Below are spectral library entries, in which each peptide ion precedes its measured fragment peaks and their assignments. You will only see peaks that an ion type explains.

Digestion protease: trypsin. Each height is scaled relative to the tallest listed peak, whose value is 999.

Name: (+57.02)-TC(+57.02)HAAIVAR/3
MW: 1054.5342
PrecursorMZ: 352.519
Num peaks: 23
74.06 57 Imm-T
86.10 999 Imm-L/I
110.07 408 Imm-H
131.08 117 a1
158.09 28 y1-NH3
173.12 26 y3++
175.12 286 y1
229.13 42 y2-NH3
229.66 23 y4++
246.16 334 y2
264.10 42 b4++
298.09 55 internal C(+57.02)H
319.11 26 b2
345.22 655 y3
369.22 94 y7++
440.17 33 internal C(+57.02)HAA
449.24 51 y8++
456.16 52 b3
458.31 267 y4
527.20 118 b4
529.34 172 y5
598.24 33 b5
600.38 201 y6
Probability: 85%

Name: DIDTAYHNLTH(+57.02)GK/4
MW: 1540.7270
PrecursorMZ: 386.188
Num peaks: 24
110.07 375 Imm-H
129.10 202 y1-H2O
130.09 72 y1-NH3
136.08 377 Imm-Y
145.10 56 internal TA-CO
147.11 109 y1
167.09 166 y4+++
173.09 15 internal TA
189.09 243 internal DT-CO
199.07 127 internal DT-H2O
201.12 999 a2
204.13 30 y2
217.08 25 internal DT
229.12 33 b2
252.11 74 internal HN
296.13 34 internal TH(+57.02)
301.13 113 internal YH
372.17 24 internal AYH
398.21 105 y3
499.26 81 y4
612.35 69 y5
709.36 17 y6-NH3
726.39 169 y6
863.45 52 y7
Probability: 90%